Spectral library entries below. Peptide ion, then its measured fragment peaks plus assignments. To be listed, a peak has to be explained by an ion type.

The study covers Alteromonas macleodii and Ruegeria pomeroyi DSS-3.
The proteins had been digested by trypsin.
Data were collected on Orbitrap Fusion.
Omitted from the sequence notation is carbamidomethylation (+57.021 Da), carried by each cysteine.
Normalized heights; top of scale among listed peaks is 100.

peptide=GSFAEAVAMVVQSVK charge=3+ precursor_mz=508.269
175.089;8.3 <int. AM-CO>
191.118;12.9 <int. FA-CO>
201.087;39.1 <int. AE>
203.085;8.9 <int. AM>
203.121;14.5 <int. MV-CO>
219.112;13.8 <int. FA>
228.133;9.2 <int. VQ>
231.115;9.3 <int. MV>
246.181;15.6 <y2>
272.123;14.5 <int. AEA>
274.118;17.9 <b3-H2O>
333.213;36.2 <y3>
461.270;17.7 <y4>
560.341;100.0 <y5>
659.406;73.3 <y6>
790.454;13.4 <y7>
861.489;19.6 <y8>
Assignment confidence: firm

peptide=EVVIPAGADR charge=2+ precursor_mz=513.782
158.092;1.9 <y1-NH3>
169.097;2.8 <int. PA>
171.149;1.1 <int. VV-CO>
175.119;24.5 <y1>
185.164;5.3 <int. VI-CO>
199.144;1.7 <int. VV>
201.123;32.7 <a2>
211.107;6.4 <b2-H2O>
213.159;1.6 <int. VI>
226.118;2.3 <int. PAG>
229.118;42.2 <b2>
244.092;1.2 <int. GAD>
273.119;1.6 <y2-NH3>
282.181;5.4 <int. IPA>
293.650;16.4 <y6++>
297.155;2.1 <int. PAGA>
310.175;11.5 <b3-H2O>
328.186;22.2 <b3>
401.176;1.6 <y4-NH3>
412.181;2.9 <int. PAGAD>
418.203;5.3 <y4>
489.241;7.8 <y5>
568.283;3.8 <y6-H2O>
569.268;5.5 <y6-NH3>
586.293;100.0 <y6>
699.376;15.2 <y7>
798.445;19.8 <y8>
Assignment confidence: firm

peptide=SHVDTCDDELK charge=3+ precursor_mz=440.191
197.103;6.4 <a2>
225.098;100.0 <b2>
260.197;31.0 <y2>
324.167;39.7 <b3>
360.105;36.0 <int. DDE>
371.229;15.0 <y3-H2O>
504.270;27.0 <y4>
522.231;18.0 <b5-H2O>
540.242;20.6 <b5>
619.295;53.0 <y5>
Assignment confidence: firm

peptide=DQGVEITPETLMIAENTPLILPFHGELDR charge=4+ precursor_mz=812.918
175.119;21.7 <y1>
183.149;15.2 <int. PL-CO>
199.107;7.9 <int. TP>
201.087;9.7 <int. AE>
211.143;24.5 <int. PL>
215.139;12.3 <int. IT>
217.136;9.8 <int. LM-CO>
226.082;7.6 <b2-H2O>
227.066;7.7 <b2-NH3>
227.102;11.6 <int. PE>
229.118;6.9 <int. VE>
244.092;39.5 <b2>
245.131;8.2 <int. LM>
301.114;36.8 <b3>
310.139;18.8 <int. TPE-H2O>
324.228;22.3 <int. PLI>
326.171;7.0 <int. EIT-H2O>
328.150;10.0 <int. TPE>
344.181;6.9 <int. EIT>
372.187;15.8 <a4>
400.183;9.7 <b4>
437.312;7.5 <int. PLIL>
485.739;19.3 <y8++>
529.225;8.7 <b5>
542.284;15.7 <y9++>
572.275;8.5 <int. PETLM>
589.293;16.3 <y5>
642.308;10.5 <b6>
703.889;31.3 <y12++>
726.358;14.0 <y6>
743.357;14.5 <b7>
873.420;8.4 <y7>
902.970;7.0 <y16-NH3++>
911.470;11.3 <y16++>
970.472;100.0 <y8>
1052.489;10.5 <b10-H2O>
1070.503;9.8 <b10>
1083.558;43.8 <y9>
1183.591;11.7 <b11>
1196.639;14.0 <y10>
1406.777;30.0 <y12>
Assignment confidence: firm

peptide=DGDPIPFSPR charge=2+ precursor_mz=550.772
173.055;11.8 <b2>
175.119;18.7 <y1>
255.145;8.0 <y2-NH3>
272.171;7.9 <y2>
288.082;14.7 <b3>
302.166;14.9 <y5++>
359.203;5.8 <y3>
385.135;17.2 <b4>
445.247;5.9 <int. IPFS>
506.266;4.4 <y4>
586.301;4.3 <y5-NH3>
603.324;100.0 <y5>
813.461;21.8 <y7>
Assignment confidence: firm

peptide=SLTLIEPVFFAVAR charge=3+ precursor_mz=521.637
158.091;10.4 <y1-NH3>
169.133;26.1 <int. PV-CO>
171.113;7.3 <int. AV>
173.128;83.9 <a2>
175.119;42.2 <y1>
187.143;30.8 <int. LT-CO>
197.128;12.5 <int. PV>
201.123;30.4 <b2>
215.139;44.4 <int. LT>
229.128;6.7 <y2-NH3>
246.155;12.4 <y2>
284.159;30.8 <b3-H2O>
302.169;30.0 <b3>
345.223;34.5 <y3>
366.180;8.2 <int. FFA>
416.261;95.4 <y4>
563.328;89.3 <y5>
639.368;10.6 <b6-H2O>
710.396;100.0 <y6>
906.516;30.0 <y8>
Assignment confidence: firm